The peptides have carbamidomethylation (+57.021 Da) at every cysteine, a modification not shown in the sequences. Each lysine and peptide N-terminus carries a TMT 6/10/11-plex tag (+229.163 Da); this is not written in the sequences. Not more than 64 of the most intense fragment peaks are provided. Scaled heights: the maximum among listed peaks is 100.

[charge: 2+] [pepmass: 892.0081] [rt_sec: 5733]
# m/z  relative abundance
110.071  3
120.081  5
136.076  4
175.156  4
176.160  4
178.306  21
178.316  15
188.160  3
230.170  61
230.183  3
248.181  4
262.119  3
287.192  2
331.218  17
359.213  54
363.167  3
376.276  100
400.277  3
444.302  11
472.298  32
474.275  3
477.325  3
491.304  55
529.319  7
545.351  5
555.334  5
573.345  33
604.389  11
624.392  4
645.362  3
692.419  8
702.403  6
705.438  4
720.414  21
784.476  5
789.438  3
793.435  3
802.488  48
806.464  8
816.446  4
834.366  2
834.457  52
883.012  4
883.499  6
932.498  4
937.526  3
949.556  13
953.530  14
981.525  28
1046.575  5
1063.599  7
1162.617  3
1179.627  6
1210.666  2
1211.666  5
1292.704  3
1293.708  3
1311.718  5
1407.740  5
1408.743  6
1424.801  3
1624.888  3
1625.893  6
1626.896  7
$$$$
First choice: EITFNFPTIDK (0.99)
Modified residues: only the fixed ones
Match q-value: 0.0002
Precursor neutral mass: 1782.002 Da
Ion assignments:
| m/z | ion |
|---|---|
| 376.276 | y1 |
| 230.170 | tag ion |
| 491.304 | y2 |
| 359.213 | b1 |
| 834.457 | b5 |
| 802.488 | y5 |
| 573.345 | b3 |
| 472.298 | b2 |
| 981.525 | b6 |
| 720.414 | b4 |
| 331.218 | a1 |
| 953.530 | a6 |
| 949.556 | y6 |
| 444.302 | a2 |
| 604.389 | y3 |
| 806.464 | a5 |
| 692.419 | a4 |
| 1063.599 | y7 |
| 702.403 | b4-H2O |
| 883.499 | p-NH3++ |
| 1408.743 | b10 13C |
| 1179.627 | b8 |
| 555.334 | b3-H2O |
| 120.081 | imm F |
| 1046.575 | y7-NH3 |
| 545.351 | a3 |
| 1407.740 | b10 |
| 1311.718 | y9 |
| 784.476 | y5-H2O |
| 705.438 | y4 |
| 816.446 | b5-H2O |
| 474.275 | y2-NH3 |
| 1293.708 | y9-H2O |
| 262.119 | int(FN) |
| 1424.801 | y10 |
| 363.167 | int(TFN) |
| 1292.704 | b9 |
| 1210.666 | y8 |

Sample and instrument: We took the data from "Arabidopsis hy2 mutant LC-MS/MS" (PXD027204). The specimen is from Arabidopsis thaliana. The digesting enzyme was trypsin. Fragmentation was carried out by HCD, with Orbitrap Fusion Lumos as the instrument.